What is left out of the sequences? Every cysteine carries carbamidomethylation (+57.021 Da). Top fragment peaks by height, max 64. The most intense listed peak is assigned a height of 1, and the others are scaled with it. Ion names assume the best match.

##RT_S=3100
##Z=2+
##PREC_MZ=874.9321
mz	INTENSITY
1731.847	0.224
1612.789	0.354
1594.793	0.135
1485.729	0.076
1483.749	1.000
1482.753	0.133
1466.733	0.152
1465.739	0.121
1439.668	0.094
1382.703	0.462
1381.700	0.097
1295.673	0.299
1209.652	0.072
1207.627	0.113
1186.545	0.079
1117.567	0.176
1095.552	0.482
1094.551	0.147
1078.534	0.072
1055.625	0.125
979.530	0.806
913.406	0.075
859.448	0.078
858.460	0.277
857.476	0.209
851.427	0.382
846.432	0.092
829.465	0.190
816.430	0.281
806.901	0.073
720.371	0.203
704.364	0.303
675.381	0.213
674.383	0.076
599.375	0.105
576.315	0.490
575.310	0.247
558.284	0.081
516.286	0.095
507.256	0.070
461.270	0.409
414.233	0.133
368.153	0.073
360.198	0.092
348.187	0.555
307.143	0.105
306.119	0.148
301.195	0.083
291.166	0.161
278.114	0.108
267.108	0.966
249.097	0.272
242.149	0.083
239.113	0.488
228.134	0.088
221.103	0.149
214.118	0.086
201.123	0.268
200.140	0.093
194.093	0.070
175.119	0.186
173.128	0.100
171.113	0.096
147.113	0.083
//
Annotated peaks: 175.119 [y1] | 228.134 [int(GVA)] | 239.113 [a2] | 249.097 [b2-H2O] | 267.108 [b2] | 360.198 [y3] | 368.153 [b3] | 516.286 [y5] | 704.364 [y7] | 851.427 [y8] | 979.530 [y9] | 1094.551 [y10] | 1207.627 [y11] | 1381.700 [y13] | 1465.739 [y14-NH3] | 1466.733 [y14-NH3+i] | 1482.753 [y14] | 1594.793 [y15-NH3]
Peptide call: HETSSLDKFTSGVANR, very strong
Molecular formula: C73H117N23O27 | Bonds covered: 10 of 15 | Observed mass: 1747.850 Da

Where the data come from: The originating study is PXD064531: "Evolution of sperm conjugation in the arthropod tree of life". Sample conditions: organism: Cuerna striata; material: spermatostyles (pooled from several males); extract: SDS-PAGE gel slice, in-gel tryptic digest; fraction: gel slice 4. The proteins underwent trypsin digestion. Data were collected on Orbitrap Fusion Lumos.